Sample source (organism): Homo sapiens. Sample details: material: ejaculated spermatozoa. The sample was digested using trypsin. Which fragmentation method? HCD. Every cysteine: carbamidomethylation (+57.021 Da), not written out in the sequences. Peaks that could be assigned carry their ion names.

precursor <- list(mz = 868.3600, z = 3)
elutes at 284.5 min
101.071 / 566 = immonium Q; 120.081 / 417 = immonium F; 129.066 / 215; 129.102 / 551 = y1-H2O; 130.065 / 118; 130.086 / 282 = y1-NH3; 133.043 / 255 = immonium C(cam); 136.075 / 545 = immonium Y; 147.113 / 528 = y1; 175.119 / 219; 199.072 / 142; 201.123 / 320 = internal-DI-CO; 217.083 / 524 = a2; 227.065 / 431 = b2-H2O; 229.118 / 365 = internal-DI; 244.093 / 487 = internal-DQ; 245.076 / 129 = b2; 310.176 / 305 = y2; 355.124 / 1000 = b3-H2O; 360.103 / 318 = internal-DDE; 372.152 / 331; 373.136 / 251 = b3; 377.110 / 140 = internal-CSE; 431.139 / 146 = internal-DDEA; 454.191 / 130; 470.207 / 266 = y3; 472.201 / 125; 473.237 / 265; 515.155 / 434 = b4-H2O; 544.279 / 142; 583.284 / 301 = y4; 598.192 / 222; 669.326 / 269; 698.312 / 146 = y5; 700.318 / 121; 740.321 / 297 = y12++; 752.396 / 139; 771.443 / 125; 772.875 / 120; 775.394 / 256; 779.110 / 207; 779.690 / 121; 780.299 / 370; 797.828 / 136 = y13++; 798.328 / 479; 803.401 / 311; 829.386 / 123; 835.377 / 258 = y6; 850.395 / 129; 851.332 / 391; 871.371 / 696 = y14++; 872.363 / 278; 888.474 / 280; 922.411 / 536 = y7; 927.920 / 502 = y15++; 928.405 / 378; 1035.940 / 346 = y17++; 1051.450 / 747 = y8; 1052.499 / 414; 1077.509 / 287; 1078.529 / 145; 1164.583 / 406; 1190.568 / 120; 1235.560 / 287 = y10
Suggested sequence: EDQCSELFDDEAIESHDICYK
P(correct): 0.99
Formula: C108H159N27O44S2
Error: +4.1 ppm
Organism: Homo sapiens
Residues whose order the peaks leave open: E1-D2, S5-E6, D10-E11, A12-I13